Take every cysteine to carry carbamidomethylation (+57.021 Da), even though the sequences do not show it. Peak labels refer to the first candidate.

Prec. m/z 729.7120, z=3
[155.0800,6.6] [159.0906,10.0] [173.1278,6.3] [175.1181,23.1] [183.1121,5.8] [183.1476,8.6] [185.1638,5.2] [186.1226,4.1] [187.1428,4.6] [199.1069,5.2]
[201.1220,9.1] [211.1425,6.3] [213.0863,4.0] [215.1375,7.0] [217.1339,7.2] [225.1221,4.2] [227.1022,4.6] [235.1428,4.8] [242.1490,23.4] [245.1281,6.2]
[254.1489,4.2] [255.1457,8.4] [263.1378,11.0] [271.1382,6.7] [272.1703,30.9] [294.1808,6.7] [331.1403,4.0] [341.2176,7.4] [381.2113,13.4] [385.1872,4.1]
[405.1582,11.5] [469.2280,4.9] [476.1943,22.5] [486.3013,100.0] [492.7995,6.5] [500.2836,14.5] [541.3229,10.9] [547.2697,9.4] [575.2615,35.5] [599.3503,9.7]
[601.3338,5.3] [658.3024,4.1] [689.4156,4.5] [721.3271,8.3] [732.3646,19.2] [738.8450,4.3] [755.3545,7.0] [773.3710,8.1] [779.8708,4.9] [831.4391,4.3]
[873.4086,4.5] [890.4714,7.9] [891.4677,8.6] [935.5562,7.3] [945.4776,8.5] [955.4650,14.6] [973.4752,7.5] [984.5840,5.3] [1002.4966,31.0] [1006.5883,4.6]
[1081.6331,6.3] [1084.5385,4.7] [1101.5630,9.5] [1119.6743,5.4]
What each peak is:
175.1181: y1
486.3013: y4
601.3338: y5
732.3646: y6
831.4391: y7
945.4776: y8
1002.4966: y9
1101.5630: y10
245.1281: b2
405.1582: b3
476.1943: b4
575.2615: b5
773.3710: b7
973.4752: b9
186.1226: y3-18(2+)
235.1428: y4-17(2+)
1084.5385: y10-17
755.3545: b7-18
955.4650: b9-18
217.1339: a2
547.2697: a5
173.1278: int. LS-28
183.1121: int. LS-18
183.1476: int. PI-28
187.1428: int. TL-28
199.1069: int. PT
201.1220: int. LS
211.1425: int. PI
213.0863: int. DP
215.1375: int. TL
271.1382: int. VGN
331.1403: int. CAV
ID: PFCAVPTLSLVGNVMDPITR (almost certain)
Modifications: only the fixed ones | Theoretical neutral mass: 2186.1228 Da | Intensity explained: 61% | Protein: Glutamine synthetase (glnA, A0A0K2G9R8) | Position in protein: 79-98 | Protein's organism: Nitrospira moscoviensis | Precursor neutral mass: 2186.114 Da | Peptide ends: one end was not made by the enzyme | Order not shown by the fragments: P1-F2, P6-T7, L8-S9, P17-T19

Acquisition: The sample was prepared from Nitrospira moscoviensis. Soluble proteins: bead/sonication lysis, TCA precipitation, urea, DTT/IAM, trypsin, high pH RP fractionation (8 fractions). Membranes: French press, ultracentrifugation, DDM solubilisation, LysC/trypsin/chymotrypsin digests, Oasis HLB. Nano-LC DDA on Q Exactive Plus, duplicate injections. The sample: run type: fraction series; strain: M-1; genome: NZ_CP011801.1; material: cells; medium: NOB mineral salts medium with nitrite; setting: membrane bioreactor, steady state; extract: soluble protein fraction, high pH reversed-phase fractionated; fraction: high pH fraction 8. Protein cleavage by trypsin.